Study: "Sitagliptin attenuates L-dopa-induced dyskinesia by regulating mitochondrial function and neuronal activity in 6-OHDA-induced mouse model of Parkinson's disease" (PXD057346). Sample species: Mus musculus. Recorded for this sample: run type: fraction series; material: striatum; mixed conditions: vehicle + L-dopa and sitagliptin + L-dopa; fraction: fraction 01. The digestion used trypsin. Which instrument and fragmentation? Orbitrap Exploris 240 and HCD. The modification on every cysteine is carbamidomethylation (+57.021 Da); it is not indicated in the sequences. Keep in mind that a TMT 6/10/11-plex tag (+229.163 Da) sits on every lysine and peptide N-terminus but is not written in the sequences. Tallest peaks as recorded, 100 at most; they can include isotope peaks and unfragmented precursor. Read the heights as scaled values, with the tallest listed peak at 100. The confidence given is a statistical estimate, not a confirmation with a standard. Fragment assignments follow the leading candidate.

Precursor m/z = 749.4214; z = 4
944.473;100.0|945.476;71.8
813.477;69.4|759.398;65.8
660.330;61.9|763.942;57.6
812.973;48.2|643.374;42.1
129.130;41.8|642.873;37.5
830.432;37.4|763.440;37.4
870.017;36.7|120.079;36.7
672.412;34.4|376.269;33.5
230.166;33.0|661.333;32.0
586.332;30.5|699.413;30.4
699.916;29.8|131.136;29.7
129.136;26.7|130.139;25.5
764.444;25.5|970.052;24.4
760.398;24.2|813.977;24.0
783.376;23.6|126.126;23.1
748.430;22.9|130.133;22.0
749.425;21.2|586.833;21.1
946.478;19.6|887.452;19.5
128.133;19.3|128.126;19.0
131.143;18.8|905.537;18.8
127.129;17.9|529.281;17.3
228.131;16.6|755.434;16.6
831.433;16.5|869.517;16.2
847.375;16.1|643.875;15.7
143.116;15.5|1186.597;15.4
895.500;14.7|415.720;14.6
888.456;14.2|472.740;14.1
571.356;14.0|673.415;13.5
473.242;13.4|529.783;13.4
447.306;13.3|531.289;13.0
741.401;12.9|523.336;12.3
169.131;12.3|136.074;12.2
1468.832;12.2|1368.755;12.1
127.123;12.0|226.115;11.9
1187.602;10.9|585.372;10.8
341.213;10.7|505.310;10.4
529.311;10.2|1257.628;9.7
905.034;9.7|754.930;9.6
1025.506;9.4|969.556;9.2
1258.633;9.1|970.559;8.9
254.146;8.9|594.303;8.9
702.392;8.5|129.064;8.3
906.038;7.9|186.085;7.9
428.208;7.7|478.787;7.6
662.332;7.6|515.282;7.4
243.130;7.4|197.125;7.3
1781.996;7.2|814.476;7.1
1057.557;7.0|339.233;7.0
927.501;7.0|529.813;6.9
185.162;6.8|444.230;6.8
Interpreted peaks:
376.27  y1 +K
447.31  y2 +A
672.41  y4 +PQ
478.79  y6++ +RQ
529.31  y7++ +T
586.33  y8++ +N
642.87  y9++ +I
699.41  y10++ +L
763.44  y11++ +Q
812.97  y12++ +V
869.52  y13++ +I
905.03  y14++ +A
969.56  y15++ +E
531.29  b3 +TAE
660.33  b4 +E
759.40  b5 +V
830.43  b6 +A
887.45  b7 +G
944.47  b8 +G
1057.56  b9 +I
1186.60  b10 +E
1257.63  b11 +A
754.93  y11-NH3++
129.06  internal-AG
186.09  internal-AGG
226.12  internal-QP
228.13  internal-VQ
243.13  internal-IE
341.21  internal-IVQ
230.17  tag ion
126.13  reporter ion
127.12  reporter ion
127.13  reporter ion
128.13  reporter ion
128.13  reporter ion
129.13  reporter ion
129.14  reporter ion
130.13  reporter ion
130.14  reporter ion
131.14  reporter ion
131.14  reporter ion
529.81  y7++ iso1
586.83  y8++ iso1
643.37  y9++ iso1
643.88  y9++ iso2
661.33  b4 iso1
662.33  b4 iso2
673.42  y4 iso1
699.92  y10++ iso1
755.43  y11-NH3++ iso1
760.40  b5 iso1
763.94  y11++ iso1
764.44  y11++ iso2
813.48  y12++ iso1
813.98  y12++ iso2
814.48  y12++ iso3
831.43  b6 iso1
888.46  b7 iso1
905.54  y14++ iso1
906.04  y14++ iso2
945.48  b8 iso1
946.48  b8 iso2
1187.60  b10 iso1
1258.63  b11 iso1
Plausible peptides:
  TAEEVAGGIEAIVQLINTRQPQAK - 99%
Elemental formula: C125[13C]8H226N34[15N]2O41 | Calculated mass: 2993.6915 Da | Bond coverage: 19 of 23 | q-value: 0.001 | Protein: Platelet-activating factor acetylhydrolase IB subunit alpha2 (Pafah1b2, Q61206) | Species: Mus musculus | Specificity: one end was not made by the enzyme